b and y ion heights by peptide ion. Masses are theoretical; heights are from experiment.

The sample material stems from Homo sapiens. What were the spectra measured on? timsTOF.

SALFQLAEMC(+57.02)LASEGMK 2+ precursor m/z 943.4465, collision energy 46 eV
272.16 67 b3
419.23 75 b4
464.22 54 y4
547.29 100 b5
551.25 54 y5
622.29 97 y6
660.37 60 b6
731.41 9 b7
735.37 93 y7
860.45 39 b8
895.40 52 y8
1026.44 38 y9
1151.52 43 b10
1155.48 64 y10
1226.52 26 y11
1339.61 55 y12

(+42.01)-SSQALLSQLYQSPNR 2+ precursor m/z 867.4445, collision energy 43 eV
345.14 32 b3
386.21 95 y3
416.18 83 b4
473.25 49 y4
529.26 36 b5
601.31 35 y5
764.37 78 y6
877.45 100 y7
970.52 34 b9
1005.51 83 y8
1092.54 64 y9
1205.63 47 y10
1318.71 11 y11

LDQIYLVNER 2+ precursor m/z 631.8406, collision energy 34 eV
357.18 13 b3
418.20 16 y3
517.27 14 y4
630.36 16 y5
633.32 31 b5
793.42 100 y6
845.48 36 b7
906.50 31 y7
959.52 32 b8
1034.56 32 y8
1149.59 13 y9

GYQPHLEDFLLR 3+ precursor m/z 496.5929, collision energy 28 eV
288.20 34 y2
521.79 44 y8++
548.36 77 y4
570.31 100 y9++
663.38 20 y5
792.43 37 y6
905.51 36 y7

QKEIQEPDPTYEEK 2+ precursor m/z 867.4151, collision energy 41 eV
386.20 64 b3
499.29 45 b4
627.35 64 b5
756.39 93 b6
766.36 100 y6
968.47 59 b8
978.44 52 y8
1235.54 22 y10
1348.63 40 y11

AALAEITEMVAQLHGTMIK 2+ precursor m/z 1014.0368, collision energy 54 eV
256.17 59 b3
327.20 77 b4
391.24 92 y3
456.25 89 b5
549.31 53 y5
569.33 26 b6
670.38 58 b7
686.37 57 y6
799.42 68 b8
799.45 48 y7
927.51 54 y8
930.46 100 b9
998.55 63 y9
1097.61 75 y10
1228.62 38 b12
1228.65 48 y11
1357.70 49 y12
1458.74 27 y13